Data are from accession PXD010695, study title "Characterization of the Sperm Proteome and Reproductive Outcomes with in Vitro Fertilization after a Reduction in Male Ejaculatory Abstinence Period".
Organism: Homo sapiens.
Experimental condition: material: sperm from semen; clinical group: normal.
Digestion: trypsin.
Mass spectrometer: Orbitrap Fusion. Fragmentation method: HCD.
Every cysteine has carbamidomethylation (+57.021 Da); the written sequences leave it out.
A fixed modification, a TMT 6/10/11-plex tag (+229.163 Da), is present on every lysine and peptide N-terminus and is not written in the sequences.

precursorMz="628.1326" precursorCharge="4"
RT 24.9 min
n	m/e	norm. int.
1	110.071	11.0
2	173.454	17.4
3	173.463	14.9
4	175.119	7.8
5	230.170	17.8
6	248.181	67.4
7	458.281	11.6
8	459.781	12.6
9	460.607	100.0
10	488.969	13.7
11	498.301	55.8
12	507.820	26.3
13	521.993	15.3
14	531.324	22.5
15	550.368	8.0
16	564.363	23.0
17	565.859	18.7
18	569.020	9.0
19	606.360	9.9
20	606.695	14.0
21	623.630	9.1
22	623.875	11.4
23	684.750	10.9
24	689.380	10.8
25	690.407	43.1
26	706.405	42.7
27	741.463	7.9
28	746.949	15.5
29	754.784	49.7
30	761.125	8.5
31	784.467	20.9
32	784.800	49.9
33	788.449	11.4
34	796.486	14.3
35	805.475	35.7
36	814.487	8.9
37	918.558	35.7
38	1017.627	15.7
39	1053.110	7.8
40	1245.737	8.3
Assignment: MGIEKLDILTELKYR
Confidence in the match: 90%
Mods: only the fixed ones
Precursor mass error: +2.2 ppm
Matched intensity: 31%
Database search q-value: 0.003
Source protein: F-box only protein 43 (FBXO43, Q4G163)
Location: 490-504
Taxon: Homo sapiens
Precursor neutral mass: 2508.501 Da
Order not fixed by the main ion series: M1-K5, D7-Y14
Peak labels:
mz,ion
175.119,y1
690.407,y9 2+
460.607,y9 3+
746.949,y10 2+
498.301,y10 3+
565.859,b6 2+
623.630,precursor-H2O 4+
623.875,precursor-NH3 4+
230.170,whole tag